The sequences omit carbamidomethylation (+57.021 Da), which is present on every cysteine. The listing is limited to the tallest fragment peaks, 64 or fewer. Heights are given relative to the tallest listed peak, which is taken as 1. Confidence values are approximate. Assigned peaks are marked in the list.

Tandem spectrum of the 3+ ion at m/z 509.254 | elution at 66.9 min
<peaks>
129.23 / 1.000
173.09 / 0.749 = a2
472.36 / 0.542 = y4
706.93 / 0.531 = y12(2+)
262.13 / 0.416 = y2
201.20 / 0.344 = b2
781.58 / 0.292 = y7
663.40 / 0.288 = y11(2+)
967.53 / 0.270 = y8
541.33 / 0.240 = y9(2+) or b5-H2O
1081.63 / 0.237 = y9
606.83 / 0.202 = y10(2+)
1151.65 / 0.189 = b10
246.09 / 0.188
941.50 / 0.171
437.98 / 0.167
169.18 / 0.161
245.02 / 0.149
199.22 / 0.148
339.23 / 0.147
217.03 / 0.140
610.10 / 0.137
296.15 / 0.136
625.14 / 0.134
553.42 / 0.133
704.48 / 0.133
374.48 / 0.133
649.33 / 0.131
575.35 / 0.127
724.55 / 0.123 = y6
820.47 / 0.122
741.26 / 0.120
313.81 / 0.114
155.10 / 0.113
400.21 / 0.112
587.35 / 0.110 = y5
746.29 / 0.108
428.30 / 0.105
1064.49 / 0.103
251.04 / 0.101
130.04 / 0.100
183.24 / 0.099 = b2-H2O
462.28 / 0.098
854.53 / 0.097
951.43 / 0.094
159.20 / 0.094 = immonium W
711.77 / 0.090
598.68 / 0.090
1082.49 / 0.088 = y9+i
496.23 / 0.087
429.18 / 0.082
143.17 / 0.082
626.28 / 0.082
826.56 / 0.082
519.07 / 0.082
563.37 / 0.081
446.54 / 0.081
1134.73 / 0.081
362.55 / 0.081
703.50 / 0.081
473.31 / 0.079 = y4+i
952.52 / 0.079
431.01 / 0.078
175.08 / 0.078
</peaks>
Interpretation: LSLMNWGHDPLKD (firm, 99%)
PTMs: none
Chemical formula: C68H104N18O20S
Share of listed intensity explained: 45%
Protein: DNA-binding protein (BK022_21500, A0A1S1P0C1)
Organism: Methylorubrum extorquens
Stretches of unproven order: K12-D13

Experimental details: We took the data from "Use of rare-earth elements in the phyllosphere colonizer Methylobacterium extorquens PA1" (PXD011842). The origin of the sample is Methylorubrum extorquens PA1. Recorded for this sample: strain: PA1; material: bacterial cells. Proteolysis: trypsin. Fragmentation: HCD; instrument: Orbitrap Fusion. Low-resolution MS/MS; allow 0.5 m/z on fragment masses.